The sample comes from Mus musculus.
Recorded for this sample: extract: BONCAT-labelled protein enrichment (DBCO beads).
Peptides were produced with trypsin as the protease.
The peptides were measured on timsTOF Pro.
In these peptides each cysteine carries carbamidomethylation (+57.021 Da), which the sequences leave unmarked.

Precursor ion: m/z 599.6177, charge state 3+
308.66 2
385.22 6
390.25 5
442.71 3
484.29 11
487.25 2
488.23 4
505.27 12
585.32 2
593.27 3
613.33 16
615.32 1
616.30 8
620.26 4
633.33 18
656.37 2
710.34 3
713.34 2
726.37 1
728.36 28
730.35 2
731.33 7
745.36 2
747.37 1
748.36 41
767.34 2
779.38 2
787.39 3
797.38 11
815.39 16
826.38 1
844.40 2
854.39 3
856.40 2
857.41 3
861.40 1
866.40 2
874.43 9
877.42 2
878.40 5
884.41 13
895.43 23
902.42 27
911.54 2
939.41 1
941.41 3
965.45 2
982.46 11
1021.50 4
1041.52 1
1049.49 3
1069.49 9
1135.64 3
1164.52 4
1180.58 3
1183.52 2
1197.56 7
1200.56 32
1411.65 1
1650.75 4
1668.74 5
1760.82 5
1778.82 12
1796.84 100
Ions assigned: y5-NH3++ = 308.66 | b3 = 385.22 | y3 = 390.25 | b8-H2O++ = 442.71 | b4 = 484.29 | y4 = 505.27 | b5 = 613.33 | y5-H2O = 615.32 | y5-NH3 = 616.30 | y5 = 633.33 | b6-H2O = 710.34 | b6 = 728.36 | y6-H2O = 730.35 | y6-NH3 = 731.33 | y6 = 748.36 | a7 = 787.39 | b7-H2O = 797.38 | b7 = 815.39 | a8 = 874.43 | y7-NH3 = 878.40 | b8-H2O = 884.41 | y7 = 895.43 | b8 = 902.42 | y8 = 982.46 | a9 = 1021.50 | b9 = 1049.49 | y9 = 1069.49 | b10 = 1164.52 | b14 = 1650.75 | precursor = 1796.84
Potential peptides:
1. RLDVEDSSFDQDSRK (confident)
Modified residues: none | Molecular formula: C73H117N23O30 | Mass error: -1.3 ppm | Bond coverage: 11 of 14 | Protein's organism: Mus musculus | Residues the ladder does not order: R1-D3, S13-R14